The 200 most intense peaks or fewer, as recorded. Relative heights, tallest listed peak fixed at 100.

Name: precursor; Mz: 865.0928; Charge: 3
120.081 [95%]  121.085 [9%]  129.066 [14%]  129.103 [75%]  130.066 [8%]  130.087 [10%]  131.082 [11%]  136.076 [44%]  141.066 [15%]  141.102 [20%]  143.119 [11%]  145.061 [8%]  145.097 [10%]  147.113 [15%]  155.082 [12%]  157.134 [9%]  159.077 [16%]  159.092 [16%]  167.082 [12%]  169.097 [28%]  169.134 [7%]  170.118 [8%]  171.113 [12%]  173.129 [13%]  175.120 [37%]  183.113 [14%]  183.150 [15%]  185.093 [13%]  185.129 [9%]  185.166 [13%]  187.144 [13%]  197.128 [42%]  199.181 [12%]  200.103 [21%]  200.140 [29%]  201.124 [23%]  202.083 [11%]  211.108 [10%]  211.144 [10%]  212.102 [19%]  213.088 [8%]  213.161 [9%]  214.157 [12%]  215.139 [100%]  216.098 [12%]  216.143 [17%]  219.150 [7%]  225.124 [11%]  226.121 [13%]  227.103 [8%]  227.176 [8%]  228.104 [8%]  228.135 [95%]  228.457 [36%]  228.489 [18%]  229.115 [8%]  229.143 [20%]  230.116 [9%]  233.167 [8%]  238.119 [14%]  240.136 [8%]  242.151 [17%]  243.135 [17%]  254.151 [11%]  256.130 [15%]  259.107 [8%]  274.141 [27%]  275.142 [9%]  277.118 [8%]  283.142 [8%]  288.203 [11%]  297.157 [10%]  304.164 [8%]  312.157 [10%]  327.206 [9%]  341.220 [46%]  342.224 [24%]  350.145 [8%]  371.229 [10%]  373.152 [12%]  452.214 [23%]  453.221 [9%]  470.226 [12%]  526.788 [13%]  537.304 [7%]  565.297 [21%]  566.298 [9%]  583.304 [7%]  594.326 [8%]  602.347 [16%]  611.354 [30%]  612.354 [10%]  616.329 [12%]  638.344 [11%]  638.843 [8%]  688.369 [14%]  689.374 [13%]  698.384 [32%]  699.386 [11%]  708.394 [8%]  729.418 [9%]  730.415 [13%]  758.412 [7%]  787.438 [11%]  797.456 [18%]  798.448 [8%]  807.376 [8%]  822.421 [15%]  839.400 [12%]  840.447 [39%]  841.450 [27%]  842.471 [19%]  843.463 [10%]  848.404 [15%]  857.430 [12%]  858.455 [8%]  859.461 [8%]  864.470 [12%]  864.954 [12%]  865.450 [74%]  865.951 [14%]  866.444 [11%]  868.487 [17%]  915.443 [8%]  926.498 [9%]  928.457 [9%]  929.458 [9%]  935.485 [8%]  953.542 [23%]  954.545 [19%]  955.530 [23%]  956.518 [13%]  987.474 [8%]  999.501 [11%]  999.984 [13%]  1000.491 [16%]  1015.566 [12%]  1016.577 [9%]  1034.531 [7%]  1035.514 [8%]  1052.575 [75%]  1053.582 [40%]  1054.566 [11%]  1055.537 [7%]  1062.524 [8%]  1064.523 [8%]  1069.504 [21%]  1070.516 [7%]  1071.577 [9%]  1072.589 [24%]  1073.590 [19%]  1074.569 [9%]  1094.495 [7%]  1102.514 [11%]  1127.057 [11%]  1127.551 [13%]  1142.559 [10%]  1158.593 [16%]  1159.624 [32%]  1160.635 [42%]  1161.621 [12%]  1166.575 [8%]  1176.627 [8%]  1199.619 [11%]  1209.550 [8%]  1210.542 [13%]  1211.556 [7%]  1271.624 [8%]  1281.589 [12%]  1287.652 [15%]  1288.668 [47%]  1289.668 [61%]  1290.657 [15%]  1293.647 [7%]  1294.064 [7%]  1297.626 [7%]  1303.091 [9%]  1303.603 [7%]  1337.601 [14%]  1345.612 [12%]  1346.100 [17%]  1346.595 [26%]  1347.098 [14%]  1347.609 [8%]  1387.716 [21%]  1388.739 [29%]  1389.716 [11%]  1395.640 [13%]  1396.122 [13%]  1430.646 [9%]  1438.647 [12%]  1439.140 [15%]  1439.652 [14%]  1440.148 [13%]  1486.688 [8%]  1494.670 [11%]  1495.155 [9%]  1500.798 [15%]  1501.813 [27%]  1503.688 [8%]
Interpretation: EFNFPEAGSSSGALFPSAVSPPELR
Probability correct: 90%
Modifications: none
Precursor mass error: +2.7 ppm
Matched intensity: 14%
Bonds covered: 9 of 24
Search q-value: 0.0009
Residues whose order the peaks leave open: E1-F2, N3-F15, P21-E23
Annotation: 120.081 [F immonium] | 121.085 [F immonium+i] | 175.120 [y1] | 259.107 [b2-H2O] | 277.118 [b2] | 288.203 [y2] | 373.152 [b3-H2O] | 526.788 [y10(2+)] | 594.326 [y5-NH3] | 611.354 [y5] | 612.354 [y5+i] | 698.384 [y6] | 699.386 [y6+i] | 797.456 [y7] | 868.487 [y8] | 955.530 [y9] | 1052.575 [y10] | 1053.582 [y10+i]

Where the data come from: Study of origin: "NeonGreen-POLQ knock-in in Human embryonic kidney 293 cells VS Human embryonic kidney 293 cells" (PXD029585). The sample material stems from Homo sapiens. Recorded for this sample: strain: HEK-293T; material: nuclear extract; extract: mNeonGreen-Trap immunoprecipitation. The sample was digested using trypsin. For these measurements the instrument was Orbitrap Exploris 480 and fragmentation was done by HCD.